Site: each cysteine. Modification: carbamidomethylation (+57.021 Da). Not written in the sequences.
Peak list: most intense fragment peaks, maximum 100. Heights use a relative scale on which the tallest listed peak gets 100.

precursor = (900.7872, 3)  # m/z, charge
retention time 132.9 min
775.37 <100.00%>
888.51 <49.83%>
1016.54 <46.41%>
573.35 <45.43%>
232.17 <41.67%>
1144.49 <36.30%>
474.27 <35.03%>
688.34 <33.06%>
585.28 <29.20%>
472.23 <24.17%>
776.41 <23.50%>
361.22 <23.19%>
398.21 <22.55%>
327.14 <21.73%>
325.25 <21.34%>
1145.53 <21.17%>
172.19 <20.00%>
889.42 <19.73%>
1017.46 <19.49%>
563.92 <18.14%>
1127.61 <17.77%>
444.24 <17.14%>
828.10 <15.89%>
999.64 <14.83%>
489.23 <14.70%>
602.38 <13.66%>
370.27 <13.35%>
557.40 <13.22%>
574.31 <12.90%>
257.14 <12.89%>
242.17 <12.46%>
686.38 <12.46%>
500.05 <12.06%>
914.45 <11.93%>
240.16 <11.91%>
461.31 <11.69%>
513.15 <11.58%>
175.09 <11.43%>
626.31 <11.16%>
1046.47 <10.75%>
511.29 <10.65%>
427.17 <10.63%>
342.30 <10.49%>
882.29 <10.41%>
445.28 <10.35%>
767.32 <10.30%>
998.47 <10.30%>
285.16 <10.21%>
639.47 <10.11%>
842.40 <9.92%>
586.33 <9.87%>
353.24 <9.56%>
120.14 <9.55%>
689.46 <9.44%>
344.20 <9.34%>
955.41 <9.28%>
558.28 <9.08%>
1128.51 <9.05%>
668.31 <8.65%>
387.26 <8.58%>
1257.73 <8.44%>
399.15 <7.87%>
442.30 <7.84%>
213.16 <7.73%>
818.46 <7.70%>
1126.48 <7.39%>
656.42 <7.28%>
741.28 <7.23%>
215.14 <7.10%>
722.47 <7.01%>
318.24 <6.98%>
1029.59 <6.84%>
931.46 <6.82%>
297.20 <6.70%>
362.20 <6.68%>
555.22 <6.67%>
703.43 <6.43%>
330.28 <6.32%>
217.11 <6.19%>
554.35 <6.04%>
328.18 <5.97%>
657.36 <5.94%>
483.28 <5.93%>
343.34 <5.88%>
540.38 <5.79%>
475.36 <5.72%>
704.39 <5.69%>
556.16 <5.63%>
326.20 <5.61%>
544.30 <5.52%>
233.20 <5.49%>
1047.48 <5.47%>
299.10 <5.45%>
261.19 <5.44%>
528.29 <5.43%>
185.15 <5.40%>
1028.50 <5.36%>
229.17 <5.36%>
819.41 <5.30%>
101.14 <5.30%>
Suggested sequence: GNLGFLTDLDPDNALQQLSDVLEGR (confidence 0.99)
Mods: none
Precursor error: -0.2 ppm
Matched intensity: 61%
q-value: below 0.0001
Measured neutral mass: 2699.340 Da
Residues the ladder does not order: G1-L3, P11-A14
Peak identities:
775.37: y7+
888.51: y8+
1016.54: y9+
573.35: y5+
232.17: y2+
1144.49: y10+
474.27: y4+
688.34: y6+
585.28: b6-NH3+
472.23: b5-NH3+
776.41: y7+ M+1
361.22: y3+
1145.53: y10+ M+1
889.42: y8+ M+1
1017.46: y9+ M+1
1127.61: y10-NH3+
828.10: y15++
999.64: y18++
489.23: b5+
602.38: b6+
574.31: y5+ M+1
257.14: a3+
686.38: b7-NH3+
914.45: b9-NH3+
175.09: y1+
1046.47: b10+
342.30: b4+
285.16: b3+
586.33: b6-NH3+ M+1
120.14: imm. F
689.46: y6+ M+1
344.20: y3-NH3+
1128.51: y10-NH3+ M+1
1257.73: y11+
818.46: b8+
215.14: y2-NH3+
1029.59: b10-NH3+
931.46: b9+
362.20: y3+ M+1
703.43: b7+
475.36: y4+ M+1
1047.48: b10+ M+1
1028.50: b10-H2O+

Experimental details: The sample originates from Salmonella phage SPN3US. Experimental condition: material: cells; medium: M9CA medium with glucose. The proteins were cleaved with trypsin. Instrument: Orbitrap Fusion Lumos. Fragments were measured at unit resolution, so match them within 0.5 m/z.